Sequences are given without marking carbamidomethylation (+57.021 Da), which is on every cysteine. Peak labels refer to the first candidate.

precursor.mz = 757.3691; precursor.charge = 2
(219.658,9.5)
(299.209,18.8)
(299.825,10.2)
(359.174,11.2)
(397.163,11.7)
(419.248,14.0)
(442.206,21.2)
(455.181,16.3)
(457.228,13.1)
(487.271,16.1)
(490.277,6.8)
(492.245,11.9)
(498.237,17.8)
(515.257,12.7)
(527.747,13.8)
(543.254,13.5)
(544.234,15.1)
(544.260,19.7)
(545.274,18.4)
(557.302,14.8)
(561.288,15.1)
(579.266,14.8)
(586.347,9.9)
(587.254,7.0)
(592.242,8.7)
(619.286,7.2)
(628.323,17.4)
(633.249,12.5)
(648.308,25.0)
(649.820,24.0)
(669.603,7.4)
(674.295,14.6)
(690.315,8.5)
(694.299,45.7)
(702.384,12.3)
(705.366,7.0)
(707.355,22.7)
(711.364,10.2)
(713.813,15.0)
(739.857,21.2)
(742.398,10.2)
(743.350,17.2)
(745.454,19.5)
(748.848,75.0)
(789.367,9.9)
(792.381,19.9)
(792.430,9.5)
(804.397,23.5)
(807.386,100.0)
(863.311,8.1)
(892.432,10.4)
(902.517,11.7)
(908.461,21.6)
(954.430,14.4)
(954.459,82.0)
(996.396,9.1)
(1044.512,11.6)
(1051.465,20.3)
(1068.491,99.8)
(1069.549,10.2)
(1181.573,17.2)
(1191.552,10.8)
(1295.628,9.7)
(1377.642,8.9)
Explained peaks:
492.245 y4+
579.266 y5+ +S
694.299 y6+ +D
807.386 y7+ +I
954.459 y8+ +F
1068.491 y9+ +N
1181.573 y10+ +L
1295.628 y11+ +N
648.308 y11++
707.355 b6+
789.367 y7-H2O+
1051.465 y9-NH3+
543.254 b5-NH3+
690.315 b6-NH3+
748.848 precursor-NH3++
Suggested sequence: FANLNFIDSESTR (confident)
Modifications: none
Error: +1.8 ppm
Share of listed intensity explained: 45%
Neutral mass: 1512.724 Da
Order taken from the database: F1-A2, E10-R13

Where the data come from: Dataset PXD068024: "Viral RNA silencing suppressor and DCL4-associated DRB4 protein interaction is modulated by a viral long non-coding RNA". Organism: Nicotiana benthamiana. Sample conditions: material: leaf; treatment: TurboID-EYFP-p14 (bait); extract: streptavidin enrichment of biotinylated proteins; dose: 200 µM biotin; time: 40 h post-infiltration plus 6 h biotin; method: timsTOF Pro 2, DDA. The protease used was trypsin.